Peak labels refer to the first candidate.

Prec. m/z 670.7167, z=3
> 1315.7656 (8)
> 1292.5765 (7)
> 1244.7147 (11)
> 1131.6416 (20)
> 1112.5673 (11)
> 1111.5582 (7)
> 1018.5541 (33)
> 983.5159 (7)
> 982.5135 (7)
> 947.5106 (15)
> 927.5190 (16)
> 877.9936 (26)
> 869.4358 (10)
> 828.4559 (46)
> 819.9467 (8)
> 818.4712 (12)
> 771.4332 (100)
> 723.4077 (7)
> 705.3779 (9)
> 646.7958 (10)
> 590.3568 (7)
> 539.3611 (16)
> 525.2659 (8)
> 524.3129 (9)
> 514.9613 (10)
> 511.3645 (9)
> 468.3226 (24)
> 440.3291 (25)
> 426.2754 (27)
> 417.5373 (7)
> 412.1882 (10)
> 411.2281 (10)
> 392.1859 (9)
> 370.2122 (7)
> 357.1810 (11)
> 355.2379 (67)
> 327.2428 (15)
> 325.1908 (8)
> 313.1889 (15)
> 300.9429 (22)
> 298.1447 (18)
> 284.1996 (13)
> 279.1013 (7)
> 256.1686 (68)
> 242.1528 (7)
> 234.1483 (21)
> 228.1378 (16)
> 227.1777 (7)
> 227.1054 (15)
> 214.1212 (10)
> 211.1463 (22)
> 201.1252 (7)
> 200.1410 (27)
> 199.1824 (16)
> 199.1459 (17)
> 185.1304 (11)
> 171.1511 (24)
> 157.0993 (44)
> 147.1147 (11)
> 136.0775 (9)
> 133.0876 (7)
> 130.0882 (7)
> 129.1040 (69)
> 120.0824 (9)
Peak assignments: {"y14(2+)": 771.4332, "a2": 129.1040, "b3": 256.1686, "b4": 355.2379, "y15(2+)": 828.4559, "b2": 157.0993, "y9": 1018.5541, "y16(2+)": 877.9936, "int VV-CO": 171.1511, "y2": 234.1483, "y10": 1131.6416, "int PEA": 298.1447, "int VV": 199.1459, "y17(2+)": 927.5190, "int LL-CO": 199.1824, "int VVN": 313.1889, "int PE": 227.1054, "a4": 327.2428, "y8": 947.5106, "y7": 818.4712, "int AL": 185.1304, "y1": 147.1147, "y11": 1244.7147, "int NPEA": 412.1882, "int VN": 214.1212, "int PEAL": 411.2281, "int PEALL": 524.3129, "y6": 705.3779, "y12": 1315.7656, "y15-NH3(2+)": 819.9467, "int LL": 227.1777, "y5": 590.3568, "y1-NH3": 130.0882}
Matches: {"GVVVNPEALLAEIDKVESK": "99%"}
Modifications: none; Monoisotopic mass: 2009.1045 Da; Explained intensity: 68%; Backbone bonds with an ion: 14 of 18; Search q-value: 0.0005; Order not shown by the fragments: G1-V2, P6-E7, K15-E17

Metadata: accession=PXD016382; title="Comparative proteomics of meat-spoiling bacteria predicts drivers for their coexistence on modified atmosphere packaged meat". Recorded for this sample: material: bacterial cells; medium: meat simulation medium; time: exponential growth phase. The proteins were cleaved with trypsin. Peptides were fragmented with HCD and the spectra were recorded on Q Exactive HF-X.